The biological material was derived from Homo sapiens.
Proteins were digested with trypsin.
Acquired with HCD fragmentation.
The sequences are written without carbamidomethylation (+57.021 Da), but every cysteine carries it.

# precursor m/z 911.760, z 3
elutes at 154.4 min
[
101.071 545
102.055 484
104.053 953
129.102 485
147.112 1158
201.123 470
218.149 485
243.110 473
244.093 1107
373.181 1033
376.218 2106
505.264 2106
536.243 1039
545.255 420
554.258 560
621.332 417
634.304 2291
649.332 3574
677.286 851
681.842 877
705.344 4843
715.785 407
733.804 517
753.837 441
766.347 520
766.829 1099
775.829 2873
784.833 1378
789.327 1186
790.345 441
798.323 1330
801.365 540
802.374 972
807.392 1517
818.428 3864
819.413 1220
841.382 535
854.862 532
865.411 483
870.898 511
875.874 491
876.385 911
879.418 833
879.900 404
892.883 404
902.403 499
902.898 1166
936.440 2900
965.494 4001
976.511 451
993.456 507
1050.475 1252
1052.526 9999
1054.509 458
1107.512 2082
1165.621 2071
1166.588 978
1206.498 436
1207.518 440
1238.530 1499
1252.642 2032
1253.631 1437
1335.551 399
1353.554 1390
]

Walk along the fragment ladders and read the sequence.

Charge 3+ and m/z 911.760 put the neutral mass of the precursor at 2732.258 Da.

y series from the C-terminal end, starting value H2O + H+ (19.018):
y1 147.112: +128.094 = K
y2 218.149: +71.037 = A
y4 376.218: +158.069 = a gap (could be A + S, or G + T, in either order)
y5 505.264: +129.046 = E
y6 634.304: +129.040 = E
y7 705.344: +71.040 = A
y8 818.428: +113.084 = L/I
y9 965.494: +147.066 = F
y10 1052.526: +87.032 = S
y11 1165.621: +113.095 = L/I
y12 1252.642: +87.021 = S
The gap from the last y ion to the whole peptide (MH+) is 1480.62, which corresponds to a gap that this step does not resolve

Stepping through the b ions from the N-terminus, beginning from a proton (1.007):
b? 373.181: +372.174 = maybe W + W
b? 536.243: +163.062 = Y
b? 649.332: +113.089 = L/I
b? 807.392: +158.060 = a gap (could be A + S, or G + T, in either order)
b? 936.440: +129.048 = E
b? 993.456: +57.016 = G
b? 1050.475: +57.019 = G
b? 1107.512: +57.037 = G

b 1107.512 plus y 1252.642 differs from the neutral mass plus two protons by 374.12 = a gap that this step does not resolve

What the steps support is [372.174]YL[158.060]EGGG[374.12]SLSFLAEE[158.069]AK; they leave the rest open. I and L are not distinguished.

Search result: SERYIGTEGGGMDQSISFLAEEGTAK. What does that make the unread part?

- SER: calculated 372.176, observed 372.174
- GT: calculated 158.069, observed 158.060
- MDQ: calculated 374.126, observed 374.12
- GT: calculated 158.069, observed 158.069
Its calculated mass is 2732.260 Da, and the precursor gives 2732.258.

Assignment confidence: 99%
Fragment ions:
101.07: imm(Q)
102.06: imm(E)
104.05: imm(M)
129.10: y1-H2O
147.11: y1
201.12: y2-NH3
218.15: y2
244.09: internal DQ
373.18: b3
376.22: y4
505.26: y5
536.24: b4
545.26: b11-H2O²⁺
554.26: b11²⁺
621.33: a5
634.30: y6
649.33: b5
677.29: b13²⁺
681.84: y13-H2O²⁺
705.34: y7
775.83: b15-H2O²⁺
784.83: b15²⁺
807.39: b7
818.43: y8
841.38: b16²⁺
870.90: y17²⁺
875.87: b17-H2O²⁺
876.39: b17-NH3²⁺
936.44: b8
965.49: y9
993.46: b9
1050.48: b10
1052.53: y10
1107.51: b11
1165.62: y11
1238.53: b12
1252.64: y12
1335.55: b13-H2O
1353.55: b13